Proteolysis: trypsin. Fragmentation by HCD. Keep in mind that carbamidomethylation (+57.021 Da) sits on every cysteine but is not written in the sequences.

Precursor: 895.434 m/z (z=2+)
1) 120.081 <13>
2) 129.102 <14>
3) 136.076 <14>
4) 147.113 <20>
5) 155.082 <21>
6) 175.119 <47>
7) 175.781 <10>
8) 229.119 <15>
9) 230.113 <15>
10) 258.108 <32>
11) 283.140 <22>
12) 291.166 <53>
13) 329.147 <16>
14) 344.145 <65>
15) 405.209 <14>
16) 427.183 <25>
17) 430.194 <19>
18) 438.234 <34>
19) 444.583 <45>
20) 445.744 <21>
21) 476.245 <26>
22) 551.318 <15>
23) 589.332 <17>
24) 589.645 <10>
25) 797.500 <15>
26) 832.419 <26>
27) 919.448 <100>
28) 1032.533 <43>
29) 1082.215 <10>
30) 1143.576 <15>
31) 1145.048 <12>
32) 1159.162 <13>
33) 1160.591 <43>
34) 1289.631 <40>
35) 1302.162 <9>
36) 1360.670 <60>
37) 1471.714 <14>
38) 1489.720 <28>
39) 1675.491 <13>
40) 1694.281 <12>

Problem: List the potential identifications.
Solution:
#1 ATQQ[Deamidated]AEQLSNELATER, 99%

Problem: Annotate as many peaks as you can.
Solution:
155.082,b2-H2O
175.119,y1
230.113,internal-TQ
258.108,internal-QQ[Deamidated]
283.140,b3-H2O
329.147,internal-QQ[Deamidated]A
405.209,y3
430.194,b4
476.245,y4
589.332,y5
832.419,y7
919.448,y8
1032.533,y9
1160.591,y10
1289.631,y11
1360.670,y12
1471.714,y13-H2O
1489.720,y13

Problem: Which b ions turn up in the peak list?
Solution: b4.

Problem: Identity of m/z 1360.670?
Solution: At m/z 1360.670: y12, corresponding to the last 12 residues (AEQLSNELATER), charge 1+.

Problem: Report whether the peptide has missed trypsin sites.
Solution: The peptide contains none.

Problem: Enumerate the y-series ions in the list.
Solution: y1, y3, y4, y5, y7, y8, y9, y10, y11, y12 and y13.